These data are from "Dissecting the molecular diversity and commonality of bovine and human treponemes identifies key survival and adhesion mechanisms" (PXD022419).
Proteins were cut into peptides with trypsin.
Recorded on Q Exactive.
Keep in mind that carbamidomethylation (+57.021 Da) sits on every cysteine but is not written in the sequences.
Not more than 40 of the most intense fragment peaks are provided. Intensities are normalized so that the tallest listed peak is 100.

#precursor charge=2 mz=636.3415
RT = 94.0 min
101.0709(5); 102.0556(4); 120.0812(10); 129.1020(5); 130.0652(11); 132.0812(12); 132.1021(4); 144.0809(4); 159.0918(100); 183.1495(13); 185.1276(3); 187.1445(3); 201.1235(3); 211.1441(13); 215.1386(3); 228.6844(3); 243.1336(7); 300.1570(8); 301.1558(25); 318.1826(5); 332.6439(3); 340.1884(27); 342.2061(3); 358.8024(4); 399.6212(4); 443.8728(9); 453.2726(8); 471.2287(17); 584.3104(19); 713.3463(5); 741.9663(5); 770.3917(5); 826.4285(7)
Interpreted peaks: {"132.1021": "y(1)+ +I", "318.1826": "y(2)+ +W", "211.1441": "b(2)+ +LP", "453.2726": "b(4)+ +LE", "584.3104": "b(5)+ +M", "826.4285": "b(7)+ +LE", "183.1495": "a(2)+", "215.1386": "int. LE-CO", "243.1336": "int. LE", "340.1884": "int. PLE", "471.2287": "int. PLEM", "101.0709": "imm(Q)", "102.0556": "imm(E)", "159.0918": "imm(W)"}
Call: LPLEMLEQWI (confidence 0.99)
Theoretical neutral mass: 1270.6631 Da | Share of listed intensity explained: 65% | Source protein: HD domain-containing protein (FUT82_15730, A0A0B7H226) | Protein positions: 410-419 | Observed mass: 1270.668 Da